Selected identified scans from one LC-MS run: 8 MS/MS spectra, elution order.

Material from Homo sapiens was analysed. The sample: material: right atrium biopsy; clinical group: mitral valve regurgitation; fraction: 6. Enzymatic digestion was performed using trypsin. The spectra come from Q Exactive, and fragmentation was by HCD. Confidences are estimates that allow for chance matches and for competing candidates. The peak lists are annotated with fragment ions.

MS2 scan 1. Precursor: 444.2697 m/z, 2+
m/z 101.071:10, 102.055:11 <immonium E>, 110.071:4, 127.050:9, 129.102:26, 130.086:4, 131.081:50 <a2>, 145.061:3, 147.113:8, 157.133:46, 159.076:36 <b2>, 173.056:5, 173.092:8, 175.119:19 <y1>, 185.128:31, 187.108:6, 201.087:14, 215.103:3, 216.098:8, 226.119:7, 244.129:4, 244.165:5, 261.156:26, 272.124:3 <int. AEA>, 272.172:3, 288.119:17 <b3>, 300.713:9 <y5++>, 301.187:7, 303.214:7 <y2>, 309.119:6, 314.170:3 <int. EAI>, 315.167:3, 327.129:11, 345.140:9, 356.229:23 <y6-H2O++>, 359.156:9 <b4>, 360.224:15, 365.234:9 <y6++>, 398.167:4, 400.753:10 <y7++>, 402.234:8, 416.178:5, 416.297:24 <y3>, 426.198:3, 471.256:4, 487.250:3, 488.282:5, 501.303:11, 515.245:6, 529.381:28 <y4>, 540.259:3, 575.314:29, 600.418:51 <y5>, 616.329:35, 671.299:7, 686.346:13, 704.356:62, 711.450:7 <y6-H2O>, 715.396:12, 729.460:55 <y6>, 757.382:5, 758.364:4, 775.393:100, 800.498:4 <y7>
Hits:
1. SAEAILKR (prob. 99%)
Calculated monoisotopic mass: 886.5236 Da
Precursor mass error: +1.4 ppm
Share of listed intensity explained: 38%
Taxon: Homo sapiens

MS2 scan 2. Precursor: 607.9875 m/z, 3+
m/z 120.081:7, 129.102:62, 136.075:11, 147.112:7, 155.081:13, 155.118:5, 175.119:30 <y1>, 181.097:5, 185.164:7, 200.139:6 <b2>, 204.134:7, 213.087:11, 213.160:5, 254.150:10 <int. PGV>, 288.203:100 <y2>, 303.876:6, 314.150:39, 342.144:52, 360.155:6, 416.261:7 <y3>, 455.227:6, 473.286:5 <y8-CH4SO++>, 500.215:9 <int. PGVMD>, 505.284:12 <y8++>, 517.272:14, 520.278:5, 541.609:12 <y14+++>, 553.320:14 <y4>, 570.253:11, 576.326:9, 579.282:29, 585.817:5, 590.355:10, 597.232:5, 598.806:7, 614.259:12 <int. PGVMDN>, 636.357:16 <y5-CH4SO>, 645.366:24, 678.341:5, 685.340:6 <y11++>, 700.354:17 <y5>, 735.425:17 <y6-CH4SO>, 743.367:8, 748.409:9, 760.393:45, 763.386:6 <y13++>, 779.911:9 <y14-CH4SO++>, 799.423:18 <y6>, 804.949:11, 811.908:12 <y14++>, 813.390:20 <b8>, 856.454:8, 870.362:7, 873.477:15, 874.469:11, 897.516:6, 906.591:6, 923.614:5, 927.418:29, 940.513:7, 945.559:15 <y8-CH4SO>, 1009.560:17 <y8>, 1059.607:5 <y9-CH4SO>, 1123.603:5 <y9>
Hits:
1. KAPGVMDNPLVM[Oxidation]HQLR (prob. 99%)
Calculated monoisotopic mass: 1820.9389 Da
Precursor mass error: +0.9 ppm
Share of listed intensity explained: 41%
Taxon: Homo sapiens

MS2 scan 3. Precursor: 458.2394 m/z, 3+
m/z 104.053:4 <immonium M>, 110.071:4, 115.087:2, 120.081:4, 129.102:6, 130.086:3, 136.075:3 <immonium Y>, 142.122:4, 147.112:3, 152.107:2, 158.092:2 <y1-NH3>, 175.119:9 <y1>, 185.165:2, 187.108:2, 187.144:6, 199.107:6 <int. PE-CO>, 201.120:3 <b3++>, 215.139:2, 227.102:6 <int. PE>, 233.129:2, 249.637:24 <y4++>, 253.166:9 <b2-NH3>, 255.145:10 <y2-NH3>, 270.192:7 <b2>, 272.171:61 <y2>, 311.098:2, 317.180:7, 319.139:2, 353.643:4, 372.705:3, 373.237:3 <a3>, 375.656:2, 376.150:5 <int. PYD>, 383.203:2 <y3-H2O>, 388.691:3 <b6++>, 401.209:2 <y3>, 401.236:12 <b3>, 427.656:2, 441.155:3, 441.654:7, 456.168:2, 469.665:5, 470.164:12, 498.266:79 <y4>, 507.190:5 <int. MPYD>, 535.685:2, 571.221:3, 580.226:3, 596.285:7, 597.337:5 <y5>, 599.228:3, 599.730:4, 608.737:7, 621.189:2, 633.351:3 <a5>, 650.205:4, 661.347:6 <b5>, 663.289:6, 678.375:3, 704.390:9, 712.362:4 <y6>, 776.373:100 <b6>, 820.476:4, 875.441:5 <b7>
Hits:
1. LRMPYDVPEPR (prob. 99%)
Calculated monoisotopic mass: 1371.6969 Da
Precursor mass error: -0.4 ppm
Share of listed intensity explained: 72%
Taxon: Homo sapiens

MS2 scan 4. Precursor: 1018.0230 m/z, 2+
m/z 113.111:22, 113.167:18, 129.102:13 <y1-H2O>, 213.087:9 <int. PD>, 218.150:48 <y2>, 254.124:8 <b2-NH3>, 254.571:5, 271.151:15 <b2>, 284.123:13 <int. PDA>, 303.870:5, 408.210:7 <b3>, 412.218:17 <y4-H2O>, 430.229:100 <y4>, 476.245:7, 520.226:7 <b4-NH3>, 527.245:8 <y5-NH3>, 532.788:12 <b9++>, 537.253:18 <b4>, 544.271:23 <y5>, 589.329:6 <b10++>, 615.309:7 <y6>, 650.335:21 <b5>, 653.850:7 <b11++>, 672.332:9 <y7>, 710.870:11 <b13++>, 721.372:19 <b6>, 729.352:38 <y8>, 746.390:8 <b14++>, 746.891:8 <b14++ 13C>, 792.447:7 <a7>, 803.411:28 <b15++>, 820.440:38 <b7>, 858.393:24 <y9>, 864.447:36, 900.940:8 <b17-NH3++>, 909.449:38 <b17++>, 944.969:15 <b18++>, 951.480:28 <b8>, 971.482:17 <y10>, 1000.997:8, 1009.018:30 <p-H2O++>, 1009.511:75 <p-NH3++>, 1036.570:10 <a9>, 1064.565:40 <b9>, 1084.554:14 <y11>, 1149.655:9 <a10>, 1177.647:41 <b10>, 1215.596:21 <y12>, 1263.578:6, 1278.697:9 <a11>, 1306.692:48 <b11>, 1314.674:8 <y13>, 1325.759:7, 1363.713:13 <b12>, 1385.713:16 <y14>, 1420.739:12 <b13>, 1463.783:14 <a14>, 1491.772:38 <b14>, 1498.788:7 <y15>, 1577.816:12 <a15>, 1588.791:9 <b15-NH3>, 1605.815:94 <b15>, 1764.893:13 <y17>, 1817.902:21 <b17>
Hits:
1. NRHEIAVMLLEGGANPDAK (prob. 99%)
Calculated monoisotopic mass: 2034.0317 Da
Precursor mass error: -0.1 ppm
Share of listed intensity explained: 91%
Taxon: Homo sapiens

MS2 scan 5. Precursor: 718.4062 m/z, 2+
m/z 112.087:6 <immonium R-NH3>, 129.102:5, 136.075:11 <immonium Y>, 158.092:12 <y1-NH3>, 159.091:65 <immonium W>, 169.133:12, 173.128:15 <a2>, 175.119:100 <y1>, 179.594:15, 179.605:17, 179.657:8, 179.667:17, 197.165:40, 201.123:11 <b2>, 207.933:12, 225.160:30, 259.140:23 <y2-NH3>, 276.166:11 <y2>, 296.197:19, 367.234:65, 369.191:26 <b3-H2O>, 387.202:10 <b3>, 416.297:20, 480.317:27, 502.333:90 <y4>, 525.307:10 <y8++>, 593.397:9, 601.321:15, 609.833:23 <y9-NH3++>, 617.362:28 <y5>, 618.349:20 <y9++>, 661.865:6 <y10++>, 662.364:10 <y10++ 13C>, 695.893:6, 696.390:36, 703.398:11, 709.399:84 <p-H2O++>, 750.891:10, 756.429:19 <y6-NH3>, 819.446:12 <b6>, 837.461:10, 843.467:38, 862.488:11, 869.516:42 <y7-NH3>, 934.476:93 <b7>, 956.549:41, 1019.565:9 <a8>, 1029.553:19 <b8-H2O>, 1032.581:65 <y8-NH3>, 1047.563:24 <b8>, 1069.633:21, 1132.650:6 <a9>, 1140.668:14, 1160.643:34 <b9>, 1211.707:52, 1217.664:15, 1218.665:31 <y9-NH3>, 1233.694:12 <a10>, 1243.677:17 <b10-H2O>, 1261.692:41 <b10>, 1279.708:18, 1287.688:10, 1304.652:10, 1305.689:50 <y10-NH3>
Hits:
1. ISWYLRDIITR (prob. 99%)
Calculated monoisotopic mass: 1434.7983 Da
Precursor mass error: -0.3 ppm
Share of listed intensity explained: 63%
Taxon: Homo sapiens

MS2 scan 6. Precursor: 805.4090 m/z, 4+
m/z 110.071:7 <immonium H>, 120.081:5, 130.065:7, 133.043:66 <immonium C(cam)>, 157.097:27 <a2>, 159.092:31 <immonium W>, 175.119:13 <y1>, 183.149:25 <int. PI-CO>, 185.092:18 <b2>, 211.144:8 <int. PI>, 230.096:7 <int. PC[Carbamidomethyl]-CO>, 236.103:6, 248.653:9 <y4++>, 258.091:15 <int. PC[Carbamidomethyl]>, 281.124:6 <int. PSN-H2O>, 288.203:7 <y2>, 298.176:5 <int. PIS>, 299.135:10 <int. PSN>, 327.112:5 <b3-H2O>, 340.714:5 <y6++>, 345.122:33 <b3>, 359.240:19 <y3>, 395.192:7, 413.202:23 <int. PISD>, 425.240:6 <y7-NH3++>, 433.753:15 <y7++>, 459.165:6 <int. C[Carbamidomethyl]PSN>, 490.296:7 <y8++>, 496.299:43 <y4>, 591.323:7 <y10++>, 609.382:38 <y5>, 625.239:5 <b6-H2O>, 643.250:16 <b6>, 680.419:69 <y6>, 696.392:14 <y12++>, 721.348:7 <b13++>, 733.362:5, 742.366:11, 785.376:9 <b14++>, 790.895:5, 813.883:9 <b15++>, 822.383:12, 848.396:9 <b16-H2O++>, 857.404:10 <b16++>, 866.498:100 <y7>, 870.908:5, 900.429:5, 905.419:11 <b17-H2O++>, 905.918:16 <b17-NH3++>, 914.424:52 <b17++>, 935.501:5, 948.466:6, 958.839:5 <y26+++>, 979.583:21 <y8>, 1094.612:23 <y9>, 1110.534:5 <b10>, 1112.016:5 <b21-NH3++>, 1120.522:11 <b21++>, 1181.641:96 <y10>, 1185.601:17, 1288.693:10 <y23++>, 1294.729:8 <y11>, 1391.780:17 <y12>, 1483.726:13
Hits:
1. SPC[Carbamidomethyl]PSNPITRPAYQGSNPISDIWAIHALR (prob. 99%)
Calculated monoisotopic mass: 3217.6091 Da
Precursor mass error: -0.7 ppm
Share of listed intensity explained: 90%
Taxon: Homo sapiens

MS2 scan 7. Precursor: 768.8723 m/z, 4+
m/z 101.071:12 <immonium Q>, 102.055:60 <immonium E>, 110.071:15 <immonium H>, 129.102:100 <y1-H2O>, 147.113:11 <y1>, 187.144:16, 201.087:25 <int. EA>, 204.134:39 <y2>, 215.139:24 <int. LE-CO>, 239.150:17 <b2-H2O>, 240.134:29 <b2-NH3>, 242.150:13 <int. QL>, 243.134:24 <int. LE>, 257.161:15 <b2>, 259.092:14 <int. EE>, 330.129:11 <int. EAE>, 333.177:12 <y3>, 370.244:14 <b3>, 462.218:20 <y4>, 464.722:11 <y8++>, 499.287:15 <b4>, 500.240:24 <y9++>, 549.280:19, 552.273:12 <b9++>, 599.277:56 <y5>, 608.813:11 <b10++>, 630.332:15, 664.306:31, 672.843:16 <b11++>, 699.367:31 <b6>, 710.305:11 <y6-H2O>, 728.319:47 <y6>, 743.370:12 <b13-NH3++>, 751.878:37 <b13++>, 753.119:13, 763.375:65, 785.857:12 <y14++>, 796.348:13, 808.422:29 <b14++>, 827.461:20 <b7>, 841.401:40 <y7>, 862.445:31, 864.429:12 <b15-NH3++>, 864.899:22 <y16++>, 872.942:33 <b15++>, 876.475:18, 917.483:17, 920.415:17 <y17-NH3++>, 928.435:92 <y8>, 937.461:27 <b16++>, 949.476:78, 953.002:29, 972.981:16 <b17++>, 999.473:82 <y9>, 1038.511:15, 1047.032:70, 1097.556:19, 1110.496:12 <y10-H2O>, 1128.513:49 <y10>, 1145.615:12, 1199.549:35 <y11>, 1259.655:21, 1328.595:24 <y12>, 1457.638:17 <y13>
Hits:
1. KQLEAEKM[Oxidation]ELQSALEEAEASLEHEEGK (prob. 99%)
Calculated monoisotopic mass: 3071.4605 Da
Precursor mass error: -0.1 ppm
Share of listed intensity explained: 73%
Taxon: Homo sapiens

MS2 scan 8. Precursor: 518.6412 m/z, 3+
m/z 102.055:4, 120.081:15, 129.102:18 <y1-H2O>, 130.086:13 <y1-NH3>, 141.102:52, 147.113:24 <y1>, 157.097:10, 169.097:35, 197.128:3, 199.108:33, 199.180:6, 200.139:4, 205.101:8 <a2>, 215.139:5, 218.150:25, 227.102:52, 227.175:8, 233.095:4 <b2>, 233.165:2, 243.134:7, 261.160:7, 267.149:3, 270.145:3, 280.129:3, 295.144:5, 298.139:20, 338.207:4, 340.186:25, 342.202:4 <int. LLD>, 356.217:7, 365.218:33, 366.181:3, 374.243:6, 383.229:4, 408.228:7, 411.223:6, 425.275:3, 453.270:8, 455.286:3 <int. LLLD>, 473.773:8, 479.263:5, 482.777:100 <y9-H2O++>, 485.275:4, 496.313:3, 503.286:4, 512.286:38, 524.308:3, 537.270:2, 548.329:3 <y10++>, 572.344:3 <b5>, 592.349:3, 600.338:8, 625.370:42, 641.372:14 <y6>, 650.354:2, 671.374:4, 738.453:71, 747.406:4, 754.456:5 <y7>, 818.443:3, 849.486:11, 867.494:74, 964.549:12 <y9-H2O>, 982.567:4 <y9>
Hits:
1. TMLLLDILPSRGPK (prob. 90%)
Calculated monoisotopic mass: 1552.9011 Da
Precursor mass error: +0.4 ppm
Share of listed intensity explained: 24%
Taxon: Homo sapiens